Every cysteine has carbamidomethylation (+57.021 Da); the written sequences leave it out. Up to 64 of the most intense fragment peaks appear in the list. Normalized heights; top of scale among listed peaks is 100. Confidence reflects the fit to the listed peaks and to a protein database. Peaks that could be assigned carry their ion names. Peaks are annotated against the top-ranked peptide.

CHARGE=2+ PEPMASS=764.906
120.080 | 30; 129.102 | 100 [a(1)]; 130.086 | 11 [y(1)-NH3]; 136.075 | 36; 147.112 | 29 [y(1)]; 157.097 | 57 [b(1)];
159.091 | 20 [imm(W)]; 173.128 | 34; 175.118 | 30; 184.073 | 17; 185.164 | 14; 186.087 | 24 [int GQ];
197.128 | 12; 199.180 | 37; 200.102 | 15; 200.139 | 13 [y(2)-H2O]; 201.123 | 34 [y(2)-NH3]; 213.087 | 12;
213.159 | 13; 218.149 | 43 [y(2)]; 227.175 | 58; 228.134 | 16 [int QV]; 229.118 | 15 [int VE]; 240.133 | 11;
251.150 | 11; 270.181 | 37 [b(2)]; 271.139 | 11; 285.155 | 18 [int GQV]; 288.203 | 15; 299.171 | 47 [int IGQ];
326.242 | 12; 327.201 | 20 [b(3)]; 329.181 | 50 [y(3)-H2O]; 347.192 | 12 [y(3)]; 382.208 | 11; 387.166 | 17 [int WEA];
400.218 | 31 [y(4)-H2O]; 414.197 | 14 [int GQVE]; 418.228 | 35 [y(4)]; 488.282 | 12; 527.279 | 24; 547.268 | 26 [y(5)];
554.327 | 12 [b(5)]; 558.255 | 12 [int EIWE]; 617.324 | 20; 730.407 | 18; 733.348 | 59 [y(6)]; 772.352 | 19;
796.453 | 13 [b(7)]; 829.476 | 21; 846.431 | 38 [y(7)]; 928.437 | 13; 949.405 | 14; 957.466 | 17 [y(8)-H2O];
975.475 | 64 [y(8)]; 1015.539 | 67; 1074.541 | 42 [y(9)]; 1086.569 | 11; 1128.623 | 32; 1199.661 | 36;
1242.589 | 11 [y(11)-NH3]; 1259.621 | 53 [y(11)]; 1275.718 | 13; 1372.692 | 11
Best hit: [+43.0058]-LIGQVEIWEAEAK 0.99
Mods: carbamylation on the N-terminus; Chemical formula: C69H109N17O22; Calculated monoisotopic mass: 1527.7933 Da; Share of listed intensity explained: 59%; Bond coverage: 12 of 12; Source protein: Nesprin-2 (SYNE2, Q8WXH0); Position in protein: 742-754; Taxon: Homo sapiens; Neutral mass: 1527.797 Da

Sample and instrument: Sample from Homo sapiens. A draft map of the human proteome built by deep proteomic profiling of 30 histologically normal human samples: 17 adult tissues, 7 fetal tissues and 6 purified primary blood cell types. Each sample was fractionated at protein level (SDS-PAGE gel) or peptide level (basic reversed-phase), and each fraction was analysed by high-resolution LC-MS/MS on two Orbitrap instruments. Conditions of this sample: clinical group: histologically normal; time: fetal; material: testis; extract: basic reversed-phase peptide fractionation; method: basic reversed-phase fractionation, LTQ Orbitrap Elite; fraction: 07. Digestion: trypsin. Fragmentation | HCD.